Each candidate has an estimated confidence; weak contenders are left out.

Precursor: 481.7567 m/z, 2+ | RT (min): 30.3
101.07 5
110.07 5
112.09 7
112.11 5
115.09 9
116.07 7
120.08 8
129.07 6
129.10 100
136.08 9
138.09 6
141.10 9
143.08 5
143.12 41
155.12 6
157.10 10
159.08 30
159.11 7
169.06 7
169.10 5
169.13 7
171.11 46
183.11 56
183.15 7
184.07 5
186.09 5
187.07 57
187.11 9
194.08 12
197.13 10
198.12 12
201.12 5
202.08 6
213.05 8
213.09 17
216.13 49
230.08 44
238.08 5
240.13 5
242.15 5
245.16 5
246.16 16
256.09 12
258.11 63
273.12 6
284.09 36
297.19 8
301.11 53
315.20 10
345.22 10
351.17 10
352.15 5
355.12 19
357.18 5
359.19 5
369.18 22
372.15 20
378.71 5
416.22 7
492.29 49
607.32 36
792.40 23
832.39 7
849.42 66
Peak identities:
mz,ion
849.42,y8
301.11,internal-GQD
492.29,y4
171.11,b2
143.12,a2
607.32,y5
792.40,y7
246.16,y2
345.22,y3
120.08,imm(F)
832.39,y8-17
112.09,imm(R-17)
101.07,imm(Q)
359.19,y6-18^2+
Putative peptide: LGGQDFVAR 50% / IGGQDFVAR 50%

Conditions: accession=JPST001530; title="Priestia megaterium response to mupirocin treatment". The sample was taken from Priestia megaterium NBRC 15308 = ATCC 14581. Sample conditions: strain: NBRC 15308 (ATCC 14581). The proteins had been digested by trypsin. What were the spectra measured on? Q Exactive.